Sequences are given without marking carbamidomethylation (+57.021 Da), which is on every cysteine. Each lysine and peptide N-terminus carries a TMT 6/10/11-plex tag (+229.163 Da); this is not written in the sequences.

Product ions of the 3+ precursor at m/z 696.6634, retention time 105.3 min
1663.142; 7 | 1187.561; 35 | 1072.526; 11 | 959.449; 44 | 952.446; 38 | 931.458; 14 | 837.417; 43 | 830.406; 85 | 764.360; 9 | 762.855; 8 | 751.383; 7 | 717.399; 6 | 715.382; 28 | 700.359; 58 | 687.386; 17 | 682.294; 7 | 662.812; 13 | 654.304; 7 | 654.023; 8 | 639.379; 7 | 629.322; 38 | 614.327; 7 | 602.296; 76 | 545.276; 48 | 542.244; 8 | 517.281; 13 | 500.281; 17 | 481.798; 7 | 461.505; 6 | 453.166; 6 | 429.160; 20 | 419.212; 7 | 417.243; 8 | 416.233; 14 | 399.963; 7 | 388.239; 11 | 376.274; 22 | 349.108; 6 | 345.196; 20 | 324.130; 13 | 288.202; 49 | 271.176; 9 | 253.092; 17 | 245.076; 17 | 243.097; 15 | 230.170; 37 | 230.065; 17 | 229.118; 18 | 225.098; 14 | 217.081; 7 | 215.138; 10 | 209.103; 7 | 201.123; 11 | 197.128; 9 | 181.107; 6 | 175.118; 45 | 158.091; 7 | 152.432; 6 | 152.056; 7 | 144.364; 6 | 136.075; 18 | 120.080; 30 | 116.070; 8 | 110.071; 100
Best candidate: DAEGLDEIDHAEM[Oxidation]ELR (99%)
Monoisotopic mass: 2086.9680 Da
Precursor error: +0.2 ppm
Matched intensity: 79%
Backbone bonds with an ion: 14 of 15
Residues whose order the peaks leave open: A11-E12
Identified fragments: 175.118 is y1 +R; 288.202 is y2 +L; 417.243 is y3 +E; 764.360 is y6 +AEM[Oxidation]; 345.196 is b1 +D; 416.233 is b2 +A; 545.276 is b3 +E; 602.296 is b4 +G; 715.382 is b5 +L; 830.406 is b6 +D; 959.449 is b7 +E; 1072.526 is b8 +I; 1187.561 is b9 +D; 662.812 is b10^2 +H; 762.855 is b12^2 +AE; 158.091 is y1-17; 271.176 is y2-17; 500.281 is y4-64; 629.322 is y5-64; 700.359 is y6-64; 837.417 is y7-64; 952.446 is y8-64; 388.239 is a2; 517.281 is a3; 687.386 is a5; 931.458 is a7; 181.107 is internal HA-28; 201.123 is internal LD-28; 209.103 is internal HA; 217.081 is internal DE-28; 225.098 is internal DH-28; 229.118 is internal LD; 245.076 is internal DE; 253.092 is internal DH; 324.130 is internal DHA; 110.071 is imm H; 230.170 is whole tag

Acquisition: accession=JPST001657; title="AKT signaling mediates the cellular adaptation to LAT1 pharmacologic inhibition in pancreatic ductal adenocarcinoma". Sample from Homo sapiens. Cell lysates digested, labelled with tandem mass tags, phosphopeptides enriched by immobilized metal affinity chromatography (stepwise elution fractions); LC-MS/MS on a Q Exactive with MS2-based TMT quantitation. Cleaved with trypsin. Which instrument? Q Exactive.